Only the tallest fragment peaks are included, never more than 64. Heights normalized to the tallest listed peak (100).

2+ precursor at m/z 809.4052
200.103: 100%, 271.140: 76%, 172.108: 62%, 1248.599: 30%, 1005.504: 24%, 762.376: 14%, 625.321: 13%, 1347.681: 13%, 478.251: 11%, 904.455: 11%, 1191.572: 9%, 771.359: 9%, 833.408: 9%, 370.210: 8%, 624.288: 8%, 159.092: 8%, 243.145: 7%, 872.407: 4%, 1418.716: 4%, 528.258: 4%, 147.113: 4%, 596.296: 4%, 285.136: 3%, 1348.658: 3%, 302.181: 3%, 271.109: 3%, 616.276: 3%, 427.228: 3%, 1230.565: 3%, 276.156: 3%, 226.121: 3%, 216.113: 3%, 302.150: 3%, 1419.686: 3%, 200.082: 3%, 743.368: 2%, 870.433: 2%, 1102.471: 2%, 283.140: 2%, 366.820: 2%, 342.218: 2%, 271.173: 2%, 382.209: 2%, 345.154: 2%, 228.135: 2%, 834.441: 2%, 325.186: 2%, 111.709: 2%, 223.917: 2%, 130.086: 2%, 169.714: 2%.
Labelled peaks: 147.113 -> y1 +K, 276.156 -> y2 +E, 478.251 -> y4 +TT, 625.321 -> y5 +F, 762.376 -> y6 +H, 833.408 -> y7 +A, 904.455 -> y8 +A, 1005.504 -> y9 +T, 1191.572 -> y10 +W, 596.296 -> y10++, 1248.599 -> y11 +G, 1347.681 -> y12 +V, 1418.716 -> y13 +A, 200.103 -> b2 +[Carbamidomethyl]-AA, 271.140 -> b3 +A, 370.210 -> b4 +V, 427.228 -> b5 +G, 130.086 -> y1-NH3, 172.108 -> a2, 243.145 -> a3, 228.135 -> int(AVG), 285.136 -> int(HF), 345.154 -> int(GWT), 159.092 -> immonium W
Top hit: [Carbamidomethyl]-AAAVGWTAAHFTTEK
Confidence: 0.70
Alternative assignments: none
Measured neutral mass: 1616.796 Da

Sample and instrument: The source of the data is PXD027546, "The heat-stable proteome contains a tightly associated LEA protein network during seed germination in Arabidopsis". Taxon: Arabidopsis thaliana. Sample conditions: strain: Col-0; genotype: wild type; extract: heat-stable protein fraction. For digestion, trypsin was used. The measurements used Q Exactive HF as the mass spectrometer and HCD for fragmentation.